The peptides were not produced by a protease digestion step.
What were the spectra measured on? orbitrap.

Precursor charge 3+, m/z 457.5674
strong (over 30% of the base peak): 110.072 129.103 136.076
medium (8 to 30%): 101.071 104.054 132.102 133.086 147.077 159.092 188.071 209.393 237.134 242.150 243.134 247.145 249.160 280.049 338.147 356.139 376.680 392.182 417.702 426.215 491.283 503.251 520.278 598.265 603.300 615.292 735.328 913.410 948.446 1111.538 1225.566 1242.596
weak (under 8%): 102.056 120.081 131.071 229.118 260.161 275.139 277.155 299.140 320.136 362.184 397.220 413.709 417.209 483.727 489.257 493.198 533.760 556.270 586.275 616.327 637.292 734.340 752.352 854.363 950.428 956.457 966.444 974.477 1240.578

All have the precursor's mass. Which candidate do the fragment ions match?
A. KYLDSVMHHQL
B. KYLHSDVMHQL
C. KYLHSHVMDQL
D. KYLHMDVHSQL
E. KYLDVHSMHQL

Option E.

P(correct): 0.99
Assignments: 110.072 H immonium, 136.076 Y immonium, 242.150 y2-H2O, 101.071 Q immonium, 249.160 int. YL-CO, 735.328 y6-NH3, 243.134 y2-NH3, 1225.566 y10-NH3, 392.182 int. YLD, 615.292 y5, 503.251 b4-NH3, 376.680 y6(2+), 104.054 M immonium, 426.215 y7(2+), 598.265 y5-NH3, 132.102 y1, 520.278 b4, 237.134 int. VH, 1111.538 b9, 356.139 int. HSM, 417.702 y7-NH3(2+), 1242.596 y10, 948.446 y8-H2O, 483.727 y8(2+), 752.352 y6, 974.477 b8, 417.209 y7-H2O(2+), 229.118 int. LD, 493.198 int. HSMH, 413.709 b7-NH3(2+), 275.139 b2-NH3, 556.270 b9(2+), 966.444 y8, 397.220 y3, 260.161 y2, 734.340 y6-H2O, 277.155 int. YL